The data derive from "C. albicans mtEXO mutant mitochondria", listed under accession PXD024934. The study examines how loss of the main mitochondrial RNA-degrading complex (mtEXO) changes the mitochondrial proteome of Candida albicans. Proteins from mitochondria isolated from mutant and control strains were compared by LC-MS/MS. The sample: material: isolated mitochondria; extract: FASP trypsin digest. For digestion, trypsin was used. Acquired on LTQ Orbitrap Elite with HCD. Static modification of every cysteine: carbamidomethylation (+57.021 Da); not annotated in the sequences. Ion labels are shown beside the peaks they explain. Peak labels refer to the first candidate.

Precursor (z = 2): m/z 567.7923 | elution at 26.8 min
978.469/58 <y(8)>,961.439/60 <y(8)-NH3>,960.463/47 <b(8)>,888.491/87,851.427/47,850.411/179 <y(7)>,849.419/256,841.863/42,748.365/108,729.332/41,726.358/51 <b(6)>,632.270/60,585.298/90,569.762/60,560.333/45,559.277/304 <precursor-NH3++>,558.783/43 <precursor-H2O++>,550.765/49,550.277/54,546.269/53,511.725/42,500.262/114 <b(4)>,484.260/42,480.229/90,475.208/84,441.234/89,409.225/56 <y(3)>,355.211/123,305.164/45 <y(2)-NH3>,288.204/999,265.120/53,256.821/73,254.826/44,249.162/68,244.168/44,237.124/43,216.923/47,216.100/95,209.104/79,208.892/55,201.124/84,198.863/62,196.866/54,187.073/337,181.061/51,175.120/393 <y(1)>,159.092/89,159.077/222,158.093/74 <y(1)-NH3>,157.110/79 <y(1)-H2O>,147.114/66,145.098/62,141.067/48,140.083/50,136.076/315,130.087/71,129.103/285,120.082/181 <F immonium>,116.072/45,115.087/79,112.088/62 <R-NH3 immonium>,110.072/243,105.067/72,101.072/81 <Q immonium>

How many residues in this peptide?
The peptide is 9 residues long.

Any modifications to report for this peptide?
No modifications to list.

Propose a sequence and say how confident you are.
RQTNPESFR
Estimated confidence: good

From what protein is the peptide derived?
Mitochondrial thiamine pyrophosphate carrier 1 (YHM1, A0A1D8PPR4), residues 151 to 159.

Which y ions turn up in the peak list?
y1, y3, y7 and y8.

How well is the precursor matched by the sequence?
With a calculated m/z of 567.7862, the error comes to +10.8 ppm.